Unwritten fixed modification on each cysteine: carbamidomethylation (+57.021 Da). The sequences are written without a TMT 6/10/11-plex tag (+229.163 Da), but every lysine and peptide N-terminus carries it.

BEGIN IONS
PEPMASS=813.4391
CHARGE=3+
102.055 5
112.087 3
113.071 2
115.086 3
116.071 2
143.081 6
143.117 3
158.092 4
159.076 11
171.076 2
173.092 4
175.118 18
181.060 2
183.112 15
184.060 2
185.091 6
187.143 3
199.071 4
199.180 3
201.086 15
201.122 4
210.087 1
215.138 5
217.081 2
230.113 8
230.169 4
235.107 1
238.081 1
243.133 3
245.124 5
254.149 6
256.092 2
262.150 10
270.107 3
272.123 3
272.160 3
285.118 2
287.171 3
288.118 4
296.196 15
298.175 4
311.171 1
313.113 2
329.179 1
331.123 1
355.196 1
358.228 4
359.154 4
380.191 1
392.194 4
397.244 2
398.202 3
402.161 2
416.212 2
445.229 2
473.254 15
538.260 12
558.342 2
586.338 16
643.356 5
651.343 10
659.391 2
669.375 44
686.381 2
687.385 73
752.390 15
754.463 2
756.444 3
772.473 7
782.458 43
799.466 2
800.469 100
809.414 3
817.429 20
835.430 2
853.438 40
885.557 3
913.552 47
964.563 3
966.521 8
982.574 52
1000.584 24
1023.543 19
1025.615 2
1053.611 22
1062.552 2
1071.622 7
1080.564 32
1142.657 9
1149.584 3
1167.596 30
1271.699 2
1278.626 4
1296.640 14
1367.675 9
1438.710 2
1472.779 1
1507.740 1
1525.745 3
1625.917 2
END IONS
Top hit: QDLTLISAAESGGITTLEFSR, very strong, 99%
Mods: only the fixed ones; Matched intensity: 89%; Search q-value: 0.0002; Organism: Nematostella vectensis
Ions assigned: y1+ 175.118; y2+ 262.150; y4+ 538.260; y5+ 651.343; y6+ 752.390; y7+ 853.438; y8+ 966.521; y9+ 1023.543; y10+ 1080.564; y11+ 1167.596; y12+ 1296.640; y13+ 1367.675; y14+ 1438.710; y15+ 1525.745; b1+ 358.228; b2+ 473.254; b3+ 586.338; b4+ 687.385; b5+ 800.469; b6+ 913.552; b7+ 1000.584; b8+ 1071.622; b9+ 1142.657; b10+ 1271.699; b13+ 1472.779; y1-NH3+ 158.092; y2-NH3+ 245.124; y3-NH3+ 392.194; y7-H2O+ 835.430; y10-H2O+ 1062.552; y11-H2O+ 1149.584; y12-H2O+ 1278.626; y15-H2O+ 1507.740; b4-H2O+ 669.375; b5-H2O+ 782.458; b7-H2O+ 982.574; b8-H2O+ 1053.611; a3+ 558.342; a4+ 659.391; a5+ 772.473; a6+ 885.557; internal AA-CO 115.086; internal AA 143.081; internal SA 159.076; internal AE-CO 173.092; internal IS-H2O 183.112; internal LT-CO 187.143; internal ES-H2O 199.071; internal AE 201.086; internal IS 201.122; internal LT 215.138; internal ES 217.081; internal SAA 230.113; internal FS 235.107; internal LE 243.133; internal ISA-H2O 254.149; internal AES-H2O 270.107; internal AAE 272.123; internal ISA 272.160; internal AES 288.118; internal GGIT 329.179; internal ESGG 331.123; internal SAAE 359.154; internal TTLE 445.229; immonium E 102.055; immonium R-NH3 112.087; cleaved tag 230.169

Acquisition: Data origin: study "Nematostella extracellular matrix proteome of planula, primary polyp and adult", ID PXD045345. Sample from Nematostella vectensis. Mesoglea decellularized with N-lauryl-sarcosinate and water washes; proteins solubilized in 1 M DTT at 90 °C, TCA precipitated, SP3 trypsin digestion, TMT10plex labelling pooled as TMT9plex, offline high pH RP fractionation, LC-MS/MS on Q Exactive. Sample conditions: material: decellularized mesoglea (extracellular matrix). The digesting enzyme was trypsin. For these measurements the instrument was Q Exactive.